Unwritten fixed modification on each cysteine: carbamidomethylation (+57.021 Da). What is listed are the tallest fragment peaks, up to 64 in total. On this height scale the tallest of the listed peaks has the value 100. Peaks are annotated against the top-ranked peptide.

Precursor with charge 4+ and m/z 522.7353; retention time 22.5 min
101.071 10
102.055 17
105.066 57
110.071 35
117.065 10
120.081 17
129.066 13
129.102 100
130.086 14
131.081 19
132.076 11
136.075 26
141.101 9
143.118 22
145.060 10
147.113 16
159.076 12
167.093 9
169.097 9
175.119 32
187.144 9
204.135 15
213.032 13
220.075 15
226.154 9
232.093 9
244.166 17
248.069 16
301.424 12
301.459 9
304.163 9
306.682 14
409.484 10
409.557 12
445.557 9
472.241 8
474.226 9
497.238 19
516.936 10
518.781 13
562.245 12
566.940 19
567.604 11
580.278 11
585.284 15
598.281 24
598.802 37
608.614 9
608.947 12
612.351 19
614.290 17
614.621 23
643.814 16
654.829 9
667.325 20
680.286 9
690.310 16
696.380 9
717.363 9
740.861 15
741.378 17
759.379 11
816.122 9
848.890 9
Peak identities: 175.119 = y1 +R, 612.351 = y5, 306.682 = y5++, 518.781 = y9++, 598.802 = y10++ +C, 667.325 = y11++ +H, 740.861 = y12++ +F, 248.069 = b2 +SC, 696.380 = y6-NH3, 220.075 = a2, 232.093 = int SGS, 101.071 = Imm-Q, 110.071 = Imm-H, 120.081 = Imm-F
Rank 1: SCSGSQFHCVHSTPPSRR isolated at M+1 (weak) or SCSGSQ[Deamidated]FHCVHSTPPSRR (very weak)
Deamidation and a 13C precursor both add about 1 Da.
Protein match: Low-density lipoprotein receptor-related protein 2 (LRP2, F6ZGI6) | Observed mass: 2086.912 Da (M+1 peak)

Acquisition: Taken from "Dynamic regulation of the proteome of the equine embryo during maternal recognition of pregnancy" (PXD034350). The sample was prepared from Equus caballus. Enzyme used for proteolysis: trypsin. Setup: Q Exactive HF, HCD.